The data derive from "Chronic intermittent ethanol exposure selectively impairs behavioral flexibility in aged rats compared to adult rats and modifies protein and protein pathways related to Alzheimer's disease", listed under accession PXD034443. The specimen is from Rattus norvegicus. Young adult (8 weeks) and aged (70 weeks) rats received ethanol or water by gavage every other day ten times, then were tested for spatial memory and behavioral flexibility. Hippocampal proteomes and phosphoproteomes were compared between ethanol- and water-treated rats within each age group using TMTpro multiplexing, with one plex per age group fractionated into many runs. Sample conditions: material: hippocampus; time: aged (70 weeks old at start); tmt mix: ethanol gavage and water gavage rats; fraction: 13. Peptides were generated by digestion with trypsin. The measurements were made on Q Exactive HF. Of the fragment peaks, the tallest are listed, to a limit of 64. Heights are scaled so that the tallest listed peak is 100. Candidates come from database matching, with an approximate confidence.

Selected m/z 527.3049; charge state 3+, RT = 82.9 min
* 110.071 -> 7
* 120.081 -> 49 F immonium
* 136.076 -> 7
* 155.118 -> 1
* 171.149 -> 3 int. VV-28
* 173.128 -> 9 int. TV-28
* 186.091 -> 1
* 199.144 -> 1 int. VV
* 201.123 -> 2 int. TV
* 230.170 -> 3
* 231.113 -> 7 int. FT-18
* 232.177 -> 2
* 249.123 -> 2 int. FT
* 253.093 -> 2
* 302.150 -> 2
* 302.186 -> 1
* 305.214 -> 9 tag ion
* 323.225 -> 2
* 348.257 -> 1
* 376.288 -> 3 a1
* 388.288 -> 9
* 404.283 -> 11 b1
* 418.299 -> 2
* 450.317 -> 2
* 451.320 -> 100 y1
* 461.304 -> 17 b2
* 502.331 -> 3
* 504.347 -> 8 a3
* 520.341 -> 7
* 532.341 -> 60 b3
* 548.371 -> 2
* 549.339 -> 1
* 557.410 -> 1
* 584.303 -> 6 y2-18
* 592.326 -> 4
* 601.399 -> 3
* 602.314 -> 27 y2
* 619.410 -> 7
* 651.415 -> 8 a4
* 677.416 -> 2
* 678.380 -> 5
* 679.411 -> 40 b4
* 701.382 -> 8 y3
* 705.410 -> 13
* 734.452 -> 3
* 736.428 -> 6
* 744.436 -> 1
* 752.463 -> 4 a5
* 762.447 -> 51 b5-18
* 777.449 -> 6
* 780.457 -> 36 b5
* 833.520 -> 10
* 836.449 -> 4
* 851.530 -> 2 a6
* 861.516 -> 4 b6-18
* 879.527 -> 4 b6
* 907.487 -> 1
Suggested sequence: (tmtpro)-VGAFTVVC(triox)K(tmtpro)
Certainty: probable
Also possible: none found
Modified residues: a TMTpro tag on the N-terminus, trioxidation on C8 and a TMTpro tag on K9; Formula: C58[13C]14H120N12[15N]4O20S; Calculated mass: 1578.8937 Da; Backbone bonds with an ion: 8 of 8; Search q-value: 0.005; Protein's organism: Rattus norvegicus; Observed mass: 1578.893 Da; Residues whose order the peaks leave open: none